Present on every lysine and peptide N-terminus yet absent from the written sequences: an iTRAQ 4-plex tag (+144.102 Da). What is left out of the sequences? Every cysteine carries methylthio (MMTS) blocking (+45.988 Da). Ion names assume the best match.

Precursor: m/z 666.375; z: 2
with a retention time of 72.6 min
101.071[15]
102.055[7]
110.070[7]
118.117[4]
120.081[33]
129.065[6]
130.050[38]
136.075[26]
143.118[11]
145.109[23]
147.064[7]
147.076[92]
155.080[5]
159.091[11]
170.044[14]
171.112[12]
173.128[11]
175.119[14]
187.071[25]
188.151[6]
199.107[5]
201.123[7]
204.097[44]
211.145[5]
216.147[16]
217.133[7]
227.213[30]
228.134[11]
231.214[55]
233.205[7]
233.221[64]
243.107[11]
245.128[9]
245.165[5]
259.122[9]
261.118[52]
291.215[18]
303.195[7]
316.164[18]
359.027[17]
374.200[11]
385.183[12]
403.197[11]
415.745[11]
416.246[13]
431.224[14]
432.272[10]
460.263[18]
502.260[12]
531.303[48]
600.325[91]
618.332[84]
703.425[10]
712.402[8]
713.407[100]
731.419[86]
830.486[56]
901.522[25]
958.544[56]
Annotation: 147.08 -> y1 +Q, 204.10 -> y2 +G, 261.12 -> y3 +G, 374.20 -> y4 +I, 431.22 -> y5 +G, 502.26 -> y6 +A, 216.15 -> b1 +A, 460.26 -> b3 +PF, 531.30 -> b4 +A, 618.33 -> b5 +S, 731.42 -> b6 +I, 830.49 -> b7 +V, 901.52 -> b8 +A, 958.54 -> b9 +G, 129.07 -> y1-H2O, 130.05 -> y1-NH3, 187.07 -> y2-NH3, 243.11 -> y3-H2O, 600.33 -> b5-H2O, 713.41 -> b6-H2O, 188.15 -> a1, 432.27 -> a3, 703.43 -> a6, 143.12 -> internal-VA-CO, 171.11 -> internal-VA, 173.13 -> internal-SI-CO, 201.12 -> internal-SI, 217.13 -> internal-PF-CO, 228.13 -> internal-VAG, 245.13 -> internal-PF, 316.16 -> internal-PFA, 403.20 -> internal-PFAS, 101.07 -> imm(Q), 120.08 -> imm(F), 145.11 -> intact tag
Matches: {"APFASIVAGIGGQ": "99%"}
Modified residues: only the fixed ones
Formula: C58[13C]3H98N15[15N]O17
Share of listed intensity explained: 75%
Bond coverage: 11 of 12

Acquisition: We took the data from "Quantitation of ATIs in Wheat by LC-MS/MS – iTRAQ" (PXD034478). Species listed for the study: Triticum aestivum and Triticum turgidum subsp. durum. Amylase/trypsin inhibitors (ATIs) were silenced in common wheat (Bobwhite, by RNAi) and durum wheat (Svevo, by CRISPR-Cas9 editing), and controls and silenced lines were compared by several LC-MS/MS quantitation approaches. In this iTRAQ dataset each durum or common wheat repetition combined the control cultivar (two channels) and one silenced line (two channels) in a 4-plex, fractionated into 12 high-pH fractions. Flour extracted with 50% 1-propanol/Tris/DTT (total extractable protein), acetone precipitation, trypsin digestion, iTRAQ 4-plex labelling, high-pH RP fractionation into 12 fractions, nanoLC on PepMap C18 with Q Exactive HF DDA. The sample: material: wholemeal flour (grain); extract: total extractable protein (50% 1-propanol, Tris-HCl, DTT), tryptic peptides; itraq mix: control cultivar (114, 116) and ATI-silenced line (115, 117). Enzyme used for proteolysis: trypsin. MS/MS acquired on Q Exactive HF.